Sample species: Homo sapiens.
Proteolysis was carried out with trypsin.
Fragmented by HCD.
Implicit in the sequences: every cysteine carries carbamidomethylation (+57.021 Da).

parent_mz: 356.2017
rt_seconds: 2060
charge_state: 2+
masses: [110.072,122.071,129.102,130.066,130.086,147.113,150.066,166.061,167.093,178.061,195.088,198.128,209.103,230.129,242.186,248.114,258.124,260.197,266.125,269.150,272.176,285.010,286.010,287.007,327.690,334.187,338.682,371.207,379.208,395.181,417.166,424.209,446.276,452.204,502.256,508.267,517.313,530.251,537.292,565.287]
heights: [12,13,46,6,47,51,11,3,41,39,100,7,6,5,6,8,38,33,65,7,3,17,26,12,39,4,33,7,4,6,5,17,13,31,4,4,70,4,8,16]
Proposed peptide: GHAWLK
Certainty: very strong
Modifications: none
Molecular formula: C34H50N10O7
Calculated monoisotopic mass: 710.3864 Da
Error: +3.4 ppm
Explained intensity: 77%
Bonds covered: 5 of 5
Protein match: RUN and FYVE domain-containing protein 1 (RUFY1, Q96T51)
Location: 636-641
Precursor neutral mass: 710.389 Da
Peak identities:
  147.113 y1 +K
  260.197 y2 +L
  446.276 y3 +W
  517.313 y4 +A
  327.690 y5 2+ +H
  195.088 b2 +GH
  266.125 b3 +A
  452.204 b4 +W
  565.287 b5 +L
  129.102 y1-H2O
  130.086 y1-NH3
  242.186 y2-H2O
  248.114 b3-H2O
  167.093 a2
  424.209 a4
  537.292 a5
  209.103 int. HA
  230.129 int. AW-CO
  258.124 int. AW
  371.207 int. AWL
  395.181 int. HAW
  508.267 int. HAWL
  110.072 imm H